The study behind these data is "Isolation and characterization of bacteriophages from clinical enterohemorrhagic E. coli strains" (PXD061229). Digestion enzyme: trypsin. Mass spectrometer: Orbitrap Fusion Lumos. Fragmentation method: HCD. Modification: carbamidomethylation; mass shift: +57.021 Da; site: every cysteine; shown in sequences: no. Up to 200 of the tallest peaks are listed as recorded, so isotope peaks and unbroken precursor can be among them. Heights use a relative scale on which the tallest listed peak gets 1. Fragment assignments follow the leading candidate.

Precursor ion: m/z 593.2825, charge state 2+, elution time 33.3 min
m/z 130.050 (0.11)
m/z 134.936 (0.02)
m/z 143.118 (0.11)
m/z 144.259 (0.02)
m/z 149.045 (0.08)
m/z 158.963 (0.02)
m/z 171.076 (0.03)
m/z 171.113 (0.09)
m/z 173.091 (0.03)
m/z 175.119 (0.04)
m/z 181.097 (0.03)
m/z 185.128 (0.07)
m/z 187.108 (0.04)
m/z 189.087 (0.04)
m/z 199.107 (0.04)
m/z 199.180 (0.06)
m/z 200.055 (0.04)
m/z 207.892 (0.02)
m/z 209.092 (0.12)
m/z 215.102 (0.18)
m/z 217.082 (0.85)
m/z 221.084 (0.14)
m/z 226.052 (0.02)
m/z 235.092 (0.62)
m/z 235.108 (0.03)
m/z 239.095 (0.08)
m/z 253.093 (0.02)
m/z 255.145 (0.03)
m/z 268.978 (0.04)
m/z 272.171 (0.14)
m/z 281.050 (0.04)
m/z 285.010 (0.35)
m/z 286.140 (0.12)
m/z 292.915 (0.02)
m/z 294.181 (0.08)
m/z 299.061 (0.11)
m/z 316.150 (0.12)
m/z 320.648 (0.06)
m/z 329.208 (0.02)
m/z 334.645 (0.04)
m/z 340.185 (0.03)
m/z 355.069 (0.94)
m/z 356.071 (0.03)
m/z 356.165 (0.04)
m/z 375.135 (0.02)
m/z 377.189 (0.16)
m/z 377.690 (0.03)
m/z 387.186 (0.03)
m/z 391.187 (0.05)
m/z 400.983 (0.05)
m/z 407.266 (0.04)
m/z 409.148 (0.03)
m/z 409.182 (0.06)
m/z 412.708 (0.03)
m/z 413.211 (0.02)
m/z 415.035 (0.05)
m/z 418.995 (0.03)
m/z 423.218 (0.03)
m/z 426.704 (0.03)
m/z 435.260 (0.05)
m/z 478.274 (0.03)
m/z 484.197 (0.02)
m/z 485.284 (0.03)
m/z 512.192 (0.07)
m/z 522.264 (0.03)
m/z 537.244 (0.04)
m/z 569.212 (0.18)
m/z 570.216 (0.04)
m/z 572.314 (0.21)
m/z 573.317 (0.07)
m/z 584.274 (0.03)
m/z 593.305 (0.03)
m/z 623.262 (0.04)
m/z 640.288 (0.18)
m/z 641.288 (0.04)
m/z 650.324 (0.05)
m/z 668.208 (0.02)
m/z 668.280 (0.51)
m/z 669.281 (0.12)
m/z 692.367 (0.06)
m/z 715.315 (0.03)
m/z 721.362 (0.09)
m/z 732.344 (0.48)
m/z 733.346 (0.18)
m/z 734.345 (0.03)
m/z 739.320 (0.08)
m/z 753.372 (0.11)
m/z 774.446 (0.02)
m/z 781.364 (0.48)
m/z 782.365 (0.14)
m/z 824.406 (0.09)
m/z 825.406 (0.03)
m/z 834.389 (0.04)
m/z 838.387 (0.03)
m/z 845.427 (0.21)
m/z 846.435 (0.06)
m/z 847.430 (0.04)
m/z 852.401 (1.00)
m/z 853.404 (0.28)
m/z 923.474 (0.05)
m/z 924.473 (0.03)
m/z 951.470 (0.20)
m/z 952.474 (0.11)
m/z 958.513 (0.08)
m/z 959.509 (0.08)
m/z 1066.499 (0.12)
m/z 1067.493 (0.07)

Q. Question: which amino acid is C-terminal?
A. The residue is threonine (T).

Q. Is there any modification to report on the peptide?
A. Nope.

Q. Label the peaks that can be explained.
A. 235.092 y2 | 375.135 b3 | 512.192 b4 | 569.212 b5 | 668.280 b6 | 334.645 b6++ | 781.364 b7 | 391.187 b7++ | 852.401 b8 | 426.704 b8++ | 951.470 b9 | 1066.499 b10 | 217.082 y2-H2O | 316.150 y3-H2O | 387.186 y4-H2O | 834.389 b8-H2O | 484.197 a4 | 640.288 a6 | 753.372 a7 | 824.406 a8 | 923.474 a9 | 584.274 parent-H2O++ | 143.118 int AV-CO | 171.113 int AV | 185.128 int IA | 187.108 int VD-CO | 215.102 int VD | 253.093 int DH | 286.140 int AVD | 409.182 int DHGV | 570.216 b5 iso1 | 641.288 a6 iso1 | 669.281 b6 iso1 | 782.365 b7 iso1 | 825.406 a8 iso1 | 853.404 b8 iso1 | 924.473 a9 iso1 | 952.474 b9 iso1 | 1067.493 b10 iso1

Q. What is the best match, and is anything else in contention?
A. MQDHGVIAVDT
Assignment confidence: 99%
Also possible: nothing close

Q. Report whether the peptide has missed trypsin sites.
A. None were missed.

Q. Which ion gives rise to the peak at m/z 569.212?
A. m/z 569.212: b5, the first 5 residues (MQDHG), charge 1+.